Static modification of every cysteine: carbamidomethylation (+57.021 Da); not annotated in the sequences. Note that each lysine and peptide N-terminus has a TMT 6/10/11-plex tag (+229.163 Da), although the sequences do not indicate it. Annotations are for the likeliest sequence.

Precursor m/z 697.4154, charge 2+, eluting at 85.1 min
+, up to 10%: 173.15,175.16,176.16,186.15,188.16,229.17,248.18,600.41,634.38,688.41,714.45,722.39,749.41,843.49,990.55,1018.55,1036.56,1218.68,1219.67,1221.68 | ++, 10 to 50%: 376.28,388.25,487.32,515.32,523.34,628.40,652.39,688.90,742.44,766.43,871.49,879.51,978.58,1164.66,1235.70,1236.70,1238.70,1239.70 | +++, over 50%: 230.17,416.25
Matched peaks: y1+ +K at 376.28 | y2+ +F at 523.34 | y3+ +E at 652.39 | y4+ +N at 766.43 | y5+ +L at 879.51 | y6+ +V at 978.58 | b1+ +W at 416.25 | b2+ +V at 515.32 | b3+ +L at 628.40 | b4+ +N at 742.44 | b5+ +E at 871.49 | b6+ +F at 1018.55 | y3-H2O+ at 634.38 | y4-NH3+ at 749.41 | a1+ at 388.25 | a2+ at 487.32 | a3+ at 600.41 | a4+ at 714.45 | a5+ at 843.49 | a6+ at 990.55 | parent-H2O++ at 688.41 | parent-NH3++ at 688.90 | intact tag at 230.17
Match: WVLNEFK
Reliability: almost certain, 99%
Modifications: only the fixed ones
Chemical formula: C62[13C]8H106N12[15N]2O15
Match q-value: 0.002
Observed mass: 1392.816 Da
Residues whose order the peaks leave open: none

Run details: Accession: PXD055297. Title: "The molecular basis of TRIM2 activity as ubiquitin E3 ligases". Organisms in this study: Homo sapiens and Mus musculus. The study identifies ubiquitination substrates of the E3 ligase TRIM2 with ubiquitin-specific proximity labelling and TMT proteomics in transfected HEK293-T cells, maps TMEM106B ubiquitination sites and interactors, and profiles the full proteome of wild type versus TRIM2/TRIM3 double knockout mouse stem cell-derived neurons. Recorded for this sample: method: TMT isobaric labelling, high pH reversed-phase fractionation, nanoLC-MS/MS DDA; fraction: fraction 7. Proteolysis was carried out with trypsin. Peptide fragmentation: HCD.